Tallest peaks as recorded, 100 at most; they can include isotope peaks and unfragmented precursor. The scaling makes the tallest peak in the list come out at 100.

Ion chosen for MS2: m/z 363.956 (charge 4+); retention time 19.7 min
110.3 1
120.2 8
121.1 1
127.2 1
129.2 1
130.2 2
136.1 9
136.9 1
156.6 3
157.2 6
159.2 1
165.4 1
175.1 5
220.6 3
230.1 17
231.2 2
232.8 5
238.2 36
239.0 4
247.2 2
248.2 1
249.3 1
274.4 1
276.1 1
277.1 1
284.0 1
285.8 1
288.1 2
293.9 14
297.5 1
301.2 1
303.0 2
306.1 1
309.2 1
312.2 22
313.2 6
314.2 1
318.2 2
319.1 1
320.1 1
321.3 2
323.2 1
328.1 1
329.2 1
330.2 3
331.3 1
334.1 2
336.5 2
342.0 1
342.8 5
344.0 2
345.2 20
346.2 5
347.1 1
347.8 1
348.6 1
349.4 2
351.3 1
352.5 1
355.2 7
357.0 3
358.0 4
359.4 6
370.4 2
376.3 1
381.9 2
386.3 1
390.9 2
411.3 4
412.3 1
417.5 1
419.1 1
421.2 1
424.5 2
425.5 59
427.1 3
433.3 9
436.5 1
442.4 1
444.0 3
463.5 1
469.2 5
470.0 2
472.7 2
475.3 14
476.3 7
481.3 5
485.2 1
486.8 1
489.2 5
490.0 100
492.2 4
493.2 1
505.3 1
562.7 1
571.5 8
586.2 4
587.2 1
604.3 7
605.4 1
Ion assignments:
* 490.0 = b4++
* 425.5 = b3++
* 238.2 = y3++
* 312.2 = y2
* 345.2 = b1
* 293.9 = y4-H2O++
* 475.3 = y3
* 136.1 = imm. Y
* 571.5 = b5++
* 120.2 = imm. F
* 604.3 = y4
* 175.1 = y1
* 492.2 = b2
* 605.4 = y4 isotope
* 493.2 = b2 isotope
Match: (+229.16)-DFK(+229.16)EYHR
Match confidence: 0.99
Not ruled out: none found
Explained intensity: 61%
Bonds covered: 6 of 6

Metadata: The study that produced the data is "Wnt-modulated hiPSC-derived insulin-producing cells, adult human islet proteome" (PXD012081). Sample organism: Homo sapiens. Experimental condition: run type: fraction series; material: hiPSC-derived pancreatic endocrine cells and adult pancreatic islets (mixed in TMT pool); extract: basic pH reversed-phase peptide fraction. The digest was prepared with trypsin. How were the spectra acquired? On Orbitrap Fusion, using CID. Expect fragment mass errors of up to 0.5 m/z.